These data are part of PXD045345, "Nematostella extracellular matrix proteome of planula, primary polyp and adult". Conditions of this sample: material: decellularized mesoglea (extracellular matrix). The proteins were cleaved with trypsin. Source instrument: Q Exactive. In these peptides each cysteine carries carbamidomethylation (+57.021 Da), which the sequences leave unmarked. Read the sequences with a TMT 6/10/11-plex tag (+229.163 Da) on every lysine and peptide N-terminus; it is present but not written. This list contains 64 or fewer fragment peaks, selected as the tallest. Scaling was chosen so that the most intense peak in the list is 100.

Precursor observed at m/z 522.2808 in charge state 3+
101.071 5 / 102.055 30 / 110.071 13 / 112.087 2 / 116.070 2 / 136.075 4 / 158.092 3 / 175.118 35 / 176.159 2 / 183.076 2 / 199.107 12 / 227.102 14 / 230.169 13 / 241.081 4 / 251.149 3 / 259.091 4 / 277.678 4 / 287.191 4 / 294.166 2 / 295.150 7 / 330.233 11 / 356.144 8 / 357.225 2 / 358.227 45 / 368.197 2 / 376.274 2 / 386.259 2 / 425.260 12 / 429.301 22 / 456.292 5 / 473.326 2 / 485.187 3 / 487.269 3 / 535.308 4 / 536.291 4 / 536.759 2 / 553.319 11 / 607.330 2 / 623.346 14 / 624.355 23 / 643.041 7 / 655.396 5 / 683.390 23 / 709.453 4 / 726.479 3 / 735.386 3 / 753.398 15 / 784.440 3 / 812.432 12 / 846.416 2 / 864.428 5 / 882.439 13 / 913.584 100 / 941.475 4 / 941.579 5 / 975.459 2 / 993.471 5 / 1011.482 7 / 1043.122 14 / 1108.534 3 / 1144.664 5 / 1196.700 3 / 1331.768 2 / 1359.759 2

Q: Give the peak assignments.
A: {"101.071": "Q immonium", "102.055": "E immonium", "110.071": "H immonium", "112.087": "R-NH3 immonium", "158.092": "y1-NH3", "175.118": "y1", "199.107": "int. PE-CO", "227.102": "int. PE", "230.169": "whole tag", "241.081": "int. EE-H2O", "251.149": "int. IH", "259.091": "int. EE", "287.191": "b1", "294.166": "y2-H2O", "295.150": "y2-NH3", "330.233": "a2", "356.144": "int. PEE", "358.227": "b2", "368.197": "y6-H2O^2+", "425.260": "y3", "429.301": "a3", "485.187": "int. PEEE", "535.308": "y4-H2O", "536.291": "y4-NH3", "553.319": "y4", "607.330": "y5-NH3", "624.355": "y5", "655.396": "a5", "683.390": "b5", "735.386": "y6-H2O", "753.398": "y6", "784.440": "a6", "812.432": "b6", "864.428": "y7-H2O", "882.439": "y7", "941.475": "b7", "993.471": "y8-H2O", "1011.482": "y8", "1108.534": "y9"}

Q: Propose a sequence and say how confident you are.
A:
- GAVPEEEAQIHR	99%

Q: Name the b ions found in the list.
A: b1, b2, b5, b6 and b7.

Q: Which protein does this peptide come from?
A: Small ribosomal subunit protein uS10 (NEMVEDRAFT_v1g188999, A7SES9), residues 8 to 19.

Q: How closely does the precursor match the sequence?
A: Using the theoretical m/z of 522.2809, one obtains an error of -0.2 ppm.